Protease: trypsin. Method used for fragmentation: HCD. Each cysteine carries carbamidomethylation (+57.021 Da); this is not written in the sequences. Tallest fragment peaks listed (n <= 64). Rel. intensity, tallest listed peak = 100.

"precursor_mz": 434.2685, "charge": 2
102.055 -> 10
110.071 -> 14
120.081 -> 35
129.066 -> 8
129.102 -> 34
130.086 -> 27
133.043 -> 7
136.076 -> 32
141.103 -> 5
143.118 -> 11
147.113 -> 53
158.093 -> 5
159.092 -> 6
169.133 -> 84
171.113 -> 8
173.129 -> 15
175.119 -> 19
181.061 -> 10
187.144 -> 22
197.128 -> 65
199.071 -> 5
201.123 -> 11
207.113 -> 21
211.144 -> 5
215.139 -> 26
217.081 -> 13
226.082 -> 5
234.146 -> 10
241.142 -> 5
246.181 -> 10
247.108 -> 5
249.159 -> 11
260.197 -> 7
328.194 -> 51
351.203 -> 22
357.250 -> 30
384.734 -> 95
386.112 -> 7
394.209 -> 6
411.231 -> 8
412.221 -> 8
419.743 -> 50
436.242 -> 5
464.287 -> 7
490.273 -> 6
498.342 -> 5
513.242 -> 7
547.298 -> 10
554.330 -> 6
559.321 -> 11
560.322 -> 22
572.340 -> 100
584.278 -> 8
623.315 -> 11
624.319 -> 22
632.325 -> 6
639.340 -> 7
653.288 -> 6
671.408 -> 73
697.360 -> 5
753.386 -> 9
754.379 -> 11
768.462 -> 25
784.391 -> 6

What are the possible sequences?
VPVGGTPIK
P(correct): 99%

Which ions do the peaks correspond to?
y1-H2O (129.102), y1-NH3 (130.086), y1 (147.113), a2 (169.133), b2 (197.128), PI internal (211.144), y5-H2O²⁺ (249.159), y2 (260.197), y3 (357.250), y8²⁺ (384.734), PVGGT internal (412.221), y6-H2O (554.330), y6 (572.340), y7 (671.408), y8 (768.462)

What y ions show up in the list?
y1, y2, y3, y6, y7 and y8.

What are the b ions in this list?
b2.

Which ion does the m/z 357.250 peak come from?
m/z 357.250 represents y3, namely the last 3 residues (PIK), charge 1+.